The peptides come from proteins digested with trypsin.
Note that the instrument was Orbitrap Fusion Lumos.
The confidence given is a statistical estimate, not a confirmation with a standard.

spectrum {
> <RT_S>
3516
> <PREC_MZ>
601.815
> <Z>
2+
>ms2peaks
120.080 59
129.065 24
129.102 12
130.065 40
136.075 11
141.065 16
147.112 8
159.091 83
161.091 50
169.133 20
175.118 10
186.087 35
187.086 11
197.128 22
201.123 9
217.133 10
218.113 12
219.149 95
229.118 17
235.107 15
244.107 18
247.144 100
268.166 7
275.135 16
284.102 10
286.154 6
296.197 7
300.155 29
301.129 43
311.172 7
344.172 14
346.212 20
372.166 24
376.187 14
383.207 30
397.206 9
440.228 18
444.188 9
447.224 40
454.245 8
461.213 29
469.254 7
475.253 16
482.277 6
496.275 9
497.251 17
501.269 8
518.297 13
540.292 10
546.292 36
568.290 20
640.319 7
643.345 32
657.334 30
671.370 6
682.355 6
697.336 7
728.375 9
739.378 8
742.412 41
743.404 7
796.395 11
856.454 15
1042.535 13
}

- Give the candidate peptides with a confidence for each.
  VFVEAPVWGGAA 99%

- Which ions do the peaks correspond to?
  120.080 = imm. F, 129.065 = int GA, 159.091 = imm. W, 161.091 = y2, 169.133 = int PV-CO, 186.087 = int GGA, 197.128 = int PV, 201.123 = int VE-CO, 218.113 = y3, 219.149 = a2, 229.118 = int VE, 244.107 = int WG, 247.144 = b2, 268.166 = int APV, 275.135 = y4, 286.154 = int VW, 300.155 = int VEA, 301.129 = int WGG, 346.212 = b3, 372.166 = int WGGA, 376.187 = int FVE, 383.207 = int PVW, 397.206 = int VEAP, 440.228 = int PVWG, 447.224 = int FVEA, 454.245 = int APVW, 461.213 = y5, 475.253 = b4, 497.251 = int PVWGG, 518.297 = a5, 546.292 = b5, 568.290 = int PVWGGA, 643.345 = b6, 657.334 = y7, 728.375 = y8, 742.412 = b7, 1042.535 = b10

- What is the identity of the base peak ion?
  m/z 247.144: b2, the first 2 residues (VF), charge 1+.

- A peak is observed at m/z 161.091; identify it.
  The m/z 161.091 peak is y2, meaning the last 2 residues (AA), charge 1+.

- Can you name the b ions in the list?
  b2, b3, b4, b5, b6, b7 and b10.

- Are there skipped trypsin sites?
  No missed sites.